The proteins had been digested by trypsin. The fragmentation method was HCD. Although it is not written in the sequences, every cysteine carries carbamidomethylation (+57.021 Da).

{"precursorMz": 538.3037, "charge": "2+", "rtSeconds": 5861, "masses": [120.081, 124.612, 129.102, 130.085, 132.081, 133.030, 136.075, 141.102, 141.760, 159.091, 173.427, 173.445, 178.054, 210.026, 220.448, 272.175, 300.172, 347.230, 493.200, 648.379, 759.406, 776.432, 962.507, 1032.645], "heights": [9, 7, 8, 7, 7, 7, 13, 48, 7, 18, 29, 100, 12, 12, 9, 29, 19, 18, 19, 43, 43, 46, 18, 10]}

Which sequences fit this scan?
IWQGMLTVK
Match confidence: confident, 99%

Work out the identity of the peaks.
347.23  y3
648.38  y6
776.43  y7
962.51  y8
300.17  b2
129.10  y1-H2O
130.09  y1-NH3
759.41  y7-NH3
272.18  a2
159.09  imm(W)

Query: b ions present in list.
b2.

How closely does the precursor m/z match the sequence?
Theory gives m/z 538.3021; the error is then +3.0 ppm.

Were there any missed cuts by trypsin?
No site was missed.

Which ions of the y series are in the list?
y3, y6, y7 and y8.